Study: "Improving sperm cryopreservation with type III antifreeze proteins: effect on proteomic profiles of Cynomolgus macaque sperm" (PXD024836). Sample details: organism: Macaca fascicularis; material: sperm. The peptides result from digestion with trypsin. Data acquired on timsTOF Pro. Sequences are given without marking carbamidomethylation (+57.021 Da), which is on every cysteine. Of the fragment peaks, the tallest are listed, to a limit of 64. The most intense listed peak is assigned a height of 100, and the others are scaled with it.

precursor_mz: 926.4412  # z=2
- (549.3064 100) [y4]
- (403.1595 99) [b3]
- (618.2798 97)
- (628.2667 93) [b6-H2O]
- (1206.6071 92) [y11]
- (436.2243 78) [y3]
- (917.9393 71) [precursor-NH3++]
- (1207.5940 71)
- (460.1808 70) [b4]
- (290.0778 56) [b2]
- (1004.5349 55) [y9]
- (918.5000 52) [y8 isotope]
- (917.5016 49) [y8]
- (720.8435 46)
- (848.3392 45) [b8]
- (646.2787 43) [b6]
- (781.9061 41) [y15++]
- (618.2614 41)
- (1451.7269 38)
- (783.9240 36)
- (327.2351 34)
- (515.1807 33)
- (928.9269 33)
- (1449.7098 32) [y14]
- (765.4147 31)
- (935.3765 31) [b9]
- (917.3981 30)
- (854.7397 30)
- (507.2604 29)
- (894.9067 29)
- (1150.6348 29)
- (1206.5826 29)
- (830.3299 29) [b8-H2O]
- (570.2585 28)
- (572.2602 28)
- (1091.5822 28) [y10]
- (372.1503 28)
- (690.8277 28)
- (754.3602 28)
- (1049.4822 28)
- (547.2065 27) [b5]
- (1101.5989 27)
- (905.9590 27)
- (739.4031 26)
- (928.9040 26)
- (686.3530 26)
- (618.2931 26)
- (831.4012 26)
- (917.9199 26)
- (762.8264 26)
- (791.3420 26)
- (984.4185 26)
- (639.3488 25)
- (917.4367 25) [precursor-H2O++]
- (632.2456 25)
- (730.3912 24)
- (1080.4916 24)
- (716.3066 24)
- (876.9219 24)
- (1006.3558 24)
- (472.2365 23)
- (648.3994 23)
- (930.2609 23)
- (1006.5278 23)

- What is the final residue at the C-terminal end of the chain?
  R, arginine.

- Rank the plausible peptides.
  CELGSVN[+0.9840]SSPATVINFR
Conf.: 0.98
Not ruled out: n/a

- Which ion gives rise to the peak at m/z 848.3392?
  The ion at m/z 848.3392 is b8, corresponding to the first 8 residues (CELGSVNS), charge 1+.

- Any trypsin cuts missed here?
  None.